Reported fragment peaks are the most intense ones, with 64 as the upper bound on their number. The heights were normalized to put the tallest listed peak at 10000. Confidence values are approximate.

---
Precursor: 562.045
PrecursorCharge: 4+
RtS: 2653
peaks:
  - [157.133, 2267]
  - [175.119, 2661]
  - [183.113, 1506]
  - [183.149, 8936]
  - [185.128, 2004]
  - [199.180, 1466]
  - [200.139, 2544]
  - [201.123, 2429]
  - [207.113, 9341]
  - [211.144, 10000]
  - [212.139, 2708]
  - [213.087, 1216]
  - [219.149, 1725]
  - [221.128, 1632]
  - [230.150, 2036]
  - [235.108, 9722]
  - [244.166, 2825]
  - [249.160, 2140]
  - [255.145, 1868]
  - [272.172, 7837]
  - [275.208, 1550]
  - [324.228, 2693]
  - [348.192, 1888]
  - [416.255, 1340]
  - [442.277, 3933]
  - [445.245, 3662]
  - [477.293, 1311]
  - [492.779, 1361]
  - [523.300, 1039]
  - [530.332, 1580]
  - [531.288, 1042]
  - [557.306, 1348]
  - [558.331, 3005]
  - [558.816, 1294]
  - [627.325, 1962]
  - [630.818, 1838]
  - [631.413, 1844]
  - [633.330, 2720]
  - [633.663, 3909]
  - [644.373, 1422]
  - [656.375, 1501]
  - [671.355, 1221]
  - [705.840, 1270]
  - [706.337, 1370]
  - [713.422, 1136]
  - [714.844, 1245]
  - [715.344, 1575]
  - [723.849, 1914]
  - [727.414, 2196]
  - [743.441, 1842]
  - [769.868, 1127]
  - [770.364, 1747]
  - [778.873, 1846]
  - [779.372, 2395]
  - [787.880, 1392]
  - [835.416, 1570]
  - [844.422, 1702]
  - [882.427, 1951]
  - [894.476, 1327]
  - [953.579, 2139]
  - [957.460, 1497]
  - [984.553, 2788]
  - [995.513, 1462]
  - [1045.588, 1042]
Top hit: YALPLIQGESRPPIEDGLPR with an aluminium ion in place of three protons (+23.958 Da); the site is not settled
Conf.: good, 90%
Protein: Pyrophosphate--fructose 6-phosphate 1-phosphotransferase (pfp, A3DCA6)
Taxon: Acetivibrio thermocellus
Labelled peaks: internal AL-CO 157.133; y1 175.119; internal LP-CO 183.149; internal AL 185.128; a2 207.113; internal LP 211.144; b2 235.108; y2-NH3 255.145; y2 272.172; internal LPL 324.228; b3 348.192; y4 442.277; b4 445.245; a5 530.332; y5 557.306; b5 558.331; y11++ 630.818; y17+++ 633.330; y17+++ 13C 633.663; y13-H2O++ 714.844; y13-H2O++ 13C 715.344; y13++ 723.849; y14-H2O++ 778.873; y14-NH3++ 779.372; y14++ 787.880; y15-H2O++ 835.416; y15++ 844.422

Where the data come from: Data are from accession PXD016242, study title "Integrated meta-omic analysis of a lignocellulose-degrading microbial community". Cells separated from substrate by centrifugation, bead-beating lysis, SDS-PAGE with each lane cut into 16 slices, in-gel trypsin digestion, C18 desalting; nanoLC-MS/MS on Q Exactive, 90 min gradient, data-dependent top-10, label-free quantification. Conditions of this sample: organism: SEM1b microbial consortium (Ruminiclostridium thermocellum, Coprothermobacter proteolyticus, Methanothermobacter thermautotrophicus and others); material: cells from culture; medium: spruce cellulose medium; time: 23 h. Peptides were generated by digestion with trypsin. MS2 spectra: HCD, acquired on Q Exactive.